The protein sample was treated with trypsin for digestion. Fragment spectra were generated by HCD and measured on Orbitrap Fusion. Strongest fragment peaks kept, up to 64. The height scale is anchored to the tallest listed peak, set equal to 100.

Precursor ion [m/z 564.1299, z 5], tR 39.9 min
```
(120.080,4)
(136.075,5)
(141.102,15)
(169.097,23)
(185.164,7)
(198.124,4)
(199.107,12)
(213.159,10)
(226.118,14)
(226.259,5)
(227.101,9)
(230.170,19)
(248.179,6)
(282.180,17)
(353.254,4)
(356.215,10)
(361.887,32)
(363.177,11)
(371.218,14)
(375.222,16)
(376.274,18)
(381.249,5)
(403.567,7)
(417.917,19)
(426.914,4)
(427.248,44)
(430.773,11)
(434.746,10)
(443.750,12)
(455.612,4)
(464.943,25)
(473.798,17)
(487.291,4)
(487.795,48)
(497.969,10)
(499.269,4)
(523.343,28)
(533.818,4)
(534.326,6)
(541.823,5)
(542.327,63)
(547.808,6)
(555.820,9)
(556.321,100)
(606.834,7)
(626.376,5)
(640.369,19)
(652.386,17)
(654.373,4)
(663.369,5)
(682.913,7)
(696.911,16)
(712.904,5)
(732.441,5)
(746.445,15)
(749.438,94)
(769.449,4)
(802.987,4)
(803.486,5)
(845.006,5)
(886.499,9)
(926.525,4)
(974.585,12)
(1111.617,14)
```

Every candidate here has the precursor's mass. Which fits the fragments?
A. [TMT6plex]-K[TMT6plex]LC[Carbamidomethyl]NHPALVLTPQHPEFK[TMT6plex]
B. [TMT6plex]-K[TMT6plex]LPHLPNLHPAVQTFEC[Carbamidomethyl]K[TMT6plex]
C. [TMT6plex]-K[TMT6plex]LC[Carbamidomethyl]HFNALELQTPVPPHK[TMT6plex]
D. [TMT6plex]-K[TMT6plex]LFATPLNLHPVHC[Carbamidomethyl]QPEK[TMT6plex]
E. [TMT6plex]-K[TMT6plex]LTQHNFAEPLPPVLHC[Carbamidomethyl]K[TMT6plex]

A - [TMT6plex]-K[TMT6plex]LC[Carbamidomethyl]NHPALVLTPQHPEFK[TMT6plex].

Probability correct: 0.99
Ion assignments: 556.321: b_5²⁺; 749.438: y_4; 487.795: b_4²⁺; 427.248: b_7³⁺; 523.343: y_2; 464.943: b_8³⁺; 169.097: internal PA; 230.170: whole tag; 640.369: b_7²⁺; 376.274: y_1; 652.386: y_3; 282.180: internal PAL; 696.911: b_8²⁺; 375.222: y_4²⁺; 141.102: internal PA-CO; 746.445: b_9²⁺; 371.218: b_5³⁺; 226.118: internal PQ; 1111.617: y_7; 443.750: y_5²⁺; 199.107: internal TP; 974.585: b_4; 363.177: internal PQH; 430.773: b_3²⁺; 213.159: internal LV; 434.746: y_5-H2O²⁺; 497.969: b_9³⁺; 227.101: internal PE; 886.499: y_5; 185.164: internal LV-CO; 606.834: y_8²⁺; 403.567: b_6³⁺; 547.808: b_5-NH3²⁺; 663.369: y_9²⁺; 712.904: y_10²⁺; 803.486: b_10²⁺ 13C; 381.249: internal PALV; 769.449: y_11²⁺; 802.987: b_10²⁺; 120.080: imm(F); 499.269: y_6-NH3²⁺; 198.124: internal PQ-CO; 654.373: y_9-H2O²⁺